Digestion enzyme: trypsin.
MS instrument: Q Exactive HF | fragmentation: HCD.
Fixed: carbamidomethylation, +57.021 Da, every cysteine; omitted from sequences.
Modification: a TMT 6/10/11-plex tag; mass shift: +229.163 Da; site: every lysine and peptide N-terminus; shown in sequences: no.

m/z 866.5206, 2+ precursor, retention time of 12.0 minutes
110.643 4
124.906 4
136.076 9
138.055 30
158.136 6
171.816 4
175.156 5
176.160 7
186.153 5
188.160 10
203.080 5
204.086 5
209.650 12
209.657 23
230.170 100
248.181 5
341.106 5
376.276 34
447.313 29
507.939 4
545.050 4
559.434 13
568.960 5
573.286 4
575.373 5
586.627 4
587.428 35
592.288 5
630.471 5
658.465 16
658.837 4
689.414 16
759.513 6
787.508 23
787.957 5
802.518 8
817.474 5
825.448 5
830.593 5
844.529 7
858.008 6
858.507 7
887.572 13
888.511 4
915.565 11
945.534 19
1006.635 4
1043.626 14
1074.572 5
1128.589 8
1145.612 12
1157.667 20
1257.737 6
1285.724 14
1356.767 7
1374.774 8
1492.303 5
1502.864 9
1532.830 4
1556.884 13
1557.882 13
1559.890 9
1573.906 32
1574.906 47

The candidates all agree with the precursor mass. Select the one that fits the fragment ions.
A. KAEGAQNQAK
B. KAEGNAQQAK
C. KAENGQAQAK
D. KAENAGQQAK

A = KAEGAQNQAK. b and y ions matched: 18 for A, 14 for B, 12 for C and 12 for D.

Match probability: 0.99
Peak labels: {"230.170": "intact tag", "376.276": "y1", "447.313": "y2", "559.434": "a1", "575.373": "y3", "587.428": "b1", "630.471": "a2", "658.465": "b2", "689.414": "y4", "759.513": "a3", "787.508": "b3", "817.474": "y5", "844.529": "b4", "858.008": "prec-NH3²⁺", "858.507": "prec-NH3²⁺ isotope", "887.572": "a5", "888.511": "y6", "915.565": "b5", "945.534": "y7", "1043.626": "b6", "1074.572": "y8", "1128.589": "y9-NH3", "1145.612": "y9", "1157.667": "b7", "1257.737": "a8", "1285.724": "b8", "1356.767": "b9"}